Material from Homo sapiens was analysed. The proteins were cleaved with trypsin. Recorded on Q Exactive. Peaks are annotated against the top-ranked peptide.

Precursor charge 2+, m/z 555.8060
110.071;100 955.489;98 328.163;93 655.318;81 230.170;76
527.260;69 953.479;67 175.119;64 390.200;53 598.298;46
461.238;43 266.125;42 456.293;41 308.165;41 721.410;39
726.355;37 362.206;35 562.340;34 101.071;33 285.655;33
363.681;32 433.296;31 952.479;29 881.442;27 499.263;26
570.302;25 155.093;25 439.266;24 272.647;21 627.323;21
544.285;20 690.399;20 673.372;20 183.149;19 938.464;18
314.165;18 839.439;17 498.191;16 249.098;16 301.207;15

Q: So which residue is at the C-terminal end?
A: R, that is, arginine.

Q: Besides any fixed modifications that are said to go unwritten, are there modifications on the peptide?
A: Yes. Modification(s): a TMT 6/10/11-plex tag on the N-terminus and carbamidomethylation on C1.

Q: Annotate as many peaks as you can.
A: imm H = 110.071, b3 = 655.318, tag ion = 230.170, b2 = 527.260, y1 = 175.119, b1 = 390.200, y4 = 456.293, y6 = 721.410, a1 = 362.206, imm Q = 101.071, a2 = 499.263, y4-NH3 = 439.266, a3 = 627.323

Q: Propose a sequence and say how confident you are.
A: [TMT6plex]-C[Carbamidomethyl]HQPLAR
Estimated confidence: 90%

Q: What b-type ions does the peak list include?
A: b1, b2 and b3.

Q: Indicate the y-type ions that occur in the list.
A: y1, y4 and y6.

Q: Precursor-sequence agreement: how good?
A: With a calculated m/z of 555.8056, the error comes to +0.7 ppm.